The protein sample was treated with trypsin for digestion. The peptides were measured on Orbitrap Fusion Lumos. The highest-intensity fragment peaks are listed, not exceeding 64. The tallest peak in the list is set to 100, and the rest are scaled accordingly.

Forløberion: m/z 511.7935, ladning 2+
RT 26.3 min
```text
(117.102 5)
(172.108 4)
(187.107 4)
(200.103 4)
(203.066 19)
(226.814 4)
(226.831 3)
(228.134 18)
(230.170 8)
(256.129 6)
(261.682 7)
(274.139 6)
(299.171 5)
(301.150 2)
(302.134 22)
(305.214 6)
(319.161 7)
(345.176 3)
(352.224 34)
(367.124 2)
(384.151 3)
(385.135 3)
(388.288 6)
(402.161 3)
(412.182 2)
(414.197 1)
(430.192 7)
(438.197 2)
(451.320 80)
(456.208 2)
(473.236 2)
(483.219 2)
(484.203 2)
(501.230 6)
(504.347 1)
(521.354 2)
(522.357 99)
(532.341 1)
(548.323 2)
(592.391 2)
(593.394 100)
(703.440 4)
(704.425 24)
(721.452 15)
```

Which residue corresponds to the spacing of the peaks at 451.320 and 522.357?
The spacing of 71.037 matches alanine (A), whose residue mass is 71.037.

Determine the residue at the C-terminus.
It is lysine (K).

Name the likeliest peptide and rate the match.
SDVQAAK(+304.21)
Probability correct: 0.98

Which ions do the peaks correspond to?
172.108 = internal-QA-CO, 200.103 = internal-QA, 203.066 = b2, 228.134 = internal-VQ, 274.139 = a3, 299.171 = internal-VQA, 302.134 = b3, 305.214 = tag ion, 412.182 = b4-H2O, 414.197 = internal-DVQA, 430.192 = b4, 451.320 = y1, 473.236 = a5, 483.219 = b5-H2O, 484.203 = b5-NH3, 501.230 = b5, 504.347 = y2-H2O, 522.357 = y2, 593.394 = y3, 703.440 = y4-H2O, 704.425 = y4-NH3, 721.452 = y4

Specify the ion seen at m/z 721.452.
m/z 721.452 is assigned as y4, that is, the last 4 residues (QAAK), charge 1+.

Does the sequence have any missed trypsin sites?
None present.

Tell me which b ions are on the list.
b2, b3, b4 and b5.

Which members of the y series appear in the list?
y1, y2, y3 and y4.